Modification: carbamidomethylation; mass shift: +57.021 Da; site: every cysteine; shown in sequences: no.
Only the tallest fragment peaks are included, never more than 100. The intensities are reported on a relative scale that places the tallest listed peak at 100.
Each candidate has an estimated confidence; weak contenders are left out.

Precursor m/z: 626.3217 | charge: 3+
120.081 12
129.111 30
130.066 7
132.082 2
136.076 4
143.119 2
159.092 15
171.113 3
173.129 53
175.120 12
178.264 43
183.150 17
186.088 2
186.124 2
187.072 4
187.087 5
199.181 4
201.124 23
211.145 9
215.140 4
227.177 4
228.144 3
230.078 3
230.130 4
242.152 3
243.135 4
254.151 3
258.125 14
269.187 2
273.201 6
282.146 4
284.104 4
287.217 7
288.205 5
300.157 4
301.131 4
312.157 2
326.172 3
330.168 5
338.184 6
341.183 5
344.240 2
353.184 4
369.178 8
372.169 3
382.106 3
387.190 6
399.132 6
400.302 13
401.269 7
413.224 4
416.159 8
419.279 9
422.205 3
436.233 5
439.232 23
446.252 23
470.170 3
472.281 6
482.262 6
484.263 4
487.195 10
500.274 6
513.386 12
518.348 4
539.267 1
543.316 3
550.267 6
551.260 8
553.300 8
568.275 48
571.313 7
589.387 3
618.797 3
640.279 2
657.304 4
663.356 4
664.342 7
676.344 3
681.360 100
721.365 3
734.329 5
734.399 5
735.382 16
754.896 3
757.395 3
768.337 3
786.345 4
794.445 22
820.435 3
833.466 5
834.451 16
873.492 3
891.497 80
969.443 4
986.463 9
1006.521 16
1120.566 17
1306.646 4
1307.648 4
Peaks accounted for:
* 136.076 = imm. Y
* 143.119 = internal GL-28
* 159.092 = imm. W
* 171.113 = internal GL
* 173.129 = a2
* 175.120 = y1
* 183.150 = internal PI-28
* 187.072 = internal Q[Deamidated]G
* 199.181 = internal II-28
* 201.124 = b2
* 211.145 = internal PI
* 215.140 = internal LQ[Deamidated]-28
* 227.177 = internal II
* 230.078 = internal ND
* 230.130 = internal AW-28
* 242.152 = internal GLA
* 243.135 = internal LQ[Deamidated]
* 258.125 = internal AW
* 300.157 = internal LQ[Deamidated]G
* 301.131 = internal WN
* 312.157 = b3-18
* 326.172 = internal DPI
* 330.168 = b3
* 338.184 = y2
* 341.183 = y5^2
* 369.178 = b4-18
* 372.169 = internal AWN
* 387.190 = b4
* 416.159 = internal WND
* 422.205 = y3-17
* 439.232 = y3
* 446.252 = y7^2
* 472.281 = a5
* 482.262 = b5-18
* 487.195 = internal AWND
* 500.274 = b5
* 543.316 = a6
* 550.267 = y4-18
* 553.300 = b6-18
* 568.275 = y4
* 571.313 = b6
* 681.360 = y5
* 757.395 = b7
* 794.445 = y6
* 873.492 = y7-18
* 891.497 = y7
* 969.443 = b9-17
* 986.463 = b9
* 1006.521 = y8
* 1120.566 = y9
* 1306.646 = y10
* 1307.648 = y10 isotope
Matches:
1. SLQ[Deamidated]GLAWNDPIIETYR | 99%
Chemical formula: C85H129N21O27
Calculated mass: 1875.9367 Da
Precursor mass error: +3.5 ppm
Intensity explained: 67%
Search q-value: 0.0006
From protein: Monophenol monooxygenase protein (RHE_PD00076, Q8KIL0)
Protein's organism: Rhizobium etli
Measured neutral mass: 1875.943 Da
Residues whose order the peaks leave open: S1-L2

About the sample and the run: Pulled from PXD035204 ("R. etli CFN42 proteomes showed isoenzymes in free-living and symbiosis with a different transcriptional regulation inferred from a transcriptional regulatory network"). Sample origin: Rhizobium etli CFN 42. Conditions of this sample: strain: CFN42; material: bacteroids from root nodules; setting: symbiosis with Phaseolus vulgaris; time: 18 days post-inoculation. Proteins were cut into peptides with trypsin. Mass spectrometer: LTQ. Fragmentation method: HCD.